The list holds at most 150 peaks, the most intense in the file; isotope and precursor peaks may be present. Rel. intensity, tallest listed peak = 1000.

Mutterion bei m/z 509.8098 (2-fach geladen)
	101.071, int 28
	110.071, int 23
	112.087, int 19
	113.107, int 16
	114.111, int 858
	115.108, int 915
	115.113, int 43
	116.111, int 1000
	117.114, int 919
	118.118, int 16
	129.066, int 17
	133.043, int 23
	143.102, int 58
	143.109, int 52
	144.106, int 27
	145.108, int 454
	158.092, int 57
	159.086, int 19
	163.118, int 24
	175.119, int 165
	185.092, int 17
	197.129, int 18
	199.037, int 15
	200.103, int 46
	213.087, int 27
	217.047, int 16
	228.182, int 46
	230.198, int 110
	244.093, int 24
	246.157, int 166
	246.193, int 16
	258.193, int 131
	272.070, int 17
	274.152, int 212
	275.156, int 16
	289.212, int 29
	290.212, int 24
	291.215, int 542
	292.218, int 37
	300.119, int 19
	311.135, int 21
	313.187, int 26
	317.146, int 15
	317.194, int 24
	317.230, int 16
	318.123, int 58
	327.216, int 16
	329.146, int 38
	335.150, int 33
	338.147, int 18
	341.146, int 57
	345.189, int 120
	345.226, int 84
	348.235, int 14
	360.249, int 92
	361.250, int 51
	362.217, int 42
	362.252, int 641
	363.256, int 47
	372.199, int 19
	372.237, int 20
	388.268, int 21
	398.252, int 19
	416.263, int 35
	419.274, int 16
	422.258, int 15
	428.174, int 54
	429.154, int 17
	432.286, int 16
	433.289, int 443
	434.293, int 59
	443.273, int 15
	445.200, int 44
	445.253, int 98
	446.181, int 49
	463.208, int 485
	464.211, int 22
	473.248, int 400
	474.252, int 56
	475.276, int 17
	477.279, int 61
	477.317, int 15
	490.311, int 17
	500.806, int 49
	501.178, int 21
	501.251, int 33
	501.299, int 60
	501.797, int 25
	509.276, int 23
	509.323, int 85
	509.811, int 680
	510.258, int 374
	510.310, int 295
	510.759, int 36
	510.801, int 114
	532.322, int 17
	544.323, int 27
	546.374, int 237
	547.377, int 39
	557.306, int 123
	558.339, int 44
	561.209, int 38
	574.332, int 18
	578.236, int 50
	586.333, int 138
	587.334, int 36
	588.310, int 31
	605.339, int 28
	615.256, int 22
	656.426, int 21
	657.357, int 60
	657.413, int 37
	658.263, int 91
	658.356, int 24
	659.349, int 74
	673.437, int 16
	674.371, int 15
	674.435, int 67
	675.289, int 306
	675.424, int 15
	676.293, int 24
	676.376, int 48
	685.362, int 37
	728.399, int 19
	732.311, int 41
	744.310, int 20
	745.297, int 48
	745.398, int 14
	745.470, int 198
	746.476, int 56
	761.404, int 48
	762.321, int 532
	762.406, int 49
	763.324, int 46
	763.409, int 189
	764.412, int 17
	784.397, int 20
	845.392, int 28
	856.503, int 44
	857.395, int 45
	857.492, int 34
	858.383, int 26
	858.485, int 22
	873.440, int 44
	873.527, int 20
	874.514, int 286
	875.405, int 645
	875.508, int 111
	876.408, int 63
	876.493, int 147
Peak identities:
- y_1, 291.215
- y_2, 362.252
- y_3, 433.289
- y_4, 546.374
- y_5, 674.435
- y_6, 745.470
- b_1, 274.152
- b_2, 345.189
- b_3, 473.248
- b_4, 586.333
- b_6, 728.399
- y_2-NH3, 345.226
- y_3-NH3, 416.263
- a_1, 246.157
- a_2, 317.194
- a_3, 445.253
- a_4, 558.339
- precursor-H2O²⁺, 500.806
- precursor-NH3²⁺, 501.299
- precursor²⁺, 509.811
- int(AQL), 313.187
- immonium Q, 101.071
- cleaved tag, 145.108
- reporter ion, 114.111
- reporter ion, 115.108
- reporter ion, 115.113
- reporter ion, 116.111
- reporter ion, 117.114
- reporter ion isotope, 118.118
- b_1 isotope, 275.156
- y_1 isotope, 292.218
- y_2 isotope, 363.256
- y_3 isotope, 434.293
- b_3 isotope, 474.252
- precursor-NH3²⁺ isotope, 501.797
- precursor²⁺ isotope, 510.310
- y_4 isotope, 547.377
- b_4 isotope, 587.334
- y_6 isotope, 746.476
Plausible peptides:
1) (+144.10)-EAQLAAK(+144.10): low
2) (+144.10)-EALQAAK(+144.10): very low
Two adjacent residues could be the other way round.

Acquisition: Source species: Mus musculus. Conditions of this sample: material: sperm; itraq mix: Cmtm4 knockout and wild type. Enzyme: trypsin. Instrument for these spectra: Q Exactive.